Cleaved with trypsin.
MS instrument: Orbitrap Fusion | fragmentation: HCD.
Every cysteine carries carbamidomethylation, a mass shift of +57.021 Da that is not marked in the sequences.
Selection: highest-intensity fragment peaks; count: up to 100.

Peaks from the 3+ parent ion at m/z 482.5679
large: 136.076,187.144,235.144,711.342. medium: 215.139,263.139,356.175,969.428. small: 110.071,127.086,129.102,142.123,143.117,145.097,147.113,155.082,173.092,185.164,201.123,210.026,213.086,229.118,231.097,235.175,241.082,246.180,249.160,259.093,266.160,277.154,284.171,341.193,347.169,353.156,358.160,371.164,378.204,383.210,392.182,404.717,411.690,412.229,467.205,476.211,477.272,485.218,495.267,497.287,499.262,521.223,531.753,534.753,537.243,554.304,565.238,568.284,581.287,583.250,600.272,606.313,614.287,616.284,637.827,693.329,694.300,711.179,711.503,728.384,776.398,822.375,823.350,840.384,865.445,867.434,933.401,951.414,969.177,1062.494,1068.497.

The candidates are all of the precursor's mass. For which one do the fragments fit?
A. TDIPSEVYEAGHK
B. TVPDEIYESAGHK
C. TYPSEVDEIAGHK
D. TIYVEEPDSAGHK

Option D. b and y ions matched to peaks: 4 for A, 6 for B, 4 for C and 18 for D.

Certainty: secure
Peak identities:
y1: 147.11
y2: 284.17
y3: 341.19
y4: 412.23
y5: 499.26
y6: 614.29
y7: 711.34
y7^2: 356.18
y8: 840.38
y9: 969.43
y9^2: 485.22
y10: 1068.50
y10^2: 534.75
y11^2: 616.28
b2: 215.14
b3: 378.20
b4: 477.27
b5: 606.31
y1-18: 129.10
y2-18: 266.16
y7-18: 693.33
y7-18^2: 347.17
y8-18: 822.38
y8-17: 823.35
y8-18^2: 411.69
y9-18: 951.41
y9-18^2: 476.21
a2: 187.14
internal VE-28: 201.12
internal PD: 213.09
internal VE: 229.12
internal EE-28: 231.10
internal YV-28: 235.14
internal EE-18: 241.08
internal IY-28: 249.16
internal EE: 259.09
internal YV: 263.14
internal IY: 277.15
internal SAGH: 353.16
internal VEE: 358.16
internal YVE: 392.18
internal YVEE: 521.22
internal PDSAGH: 565.24
Imm-H: 110.07
Imm-Y: 136.08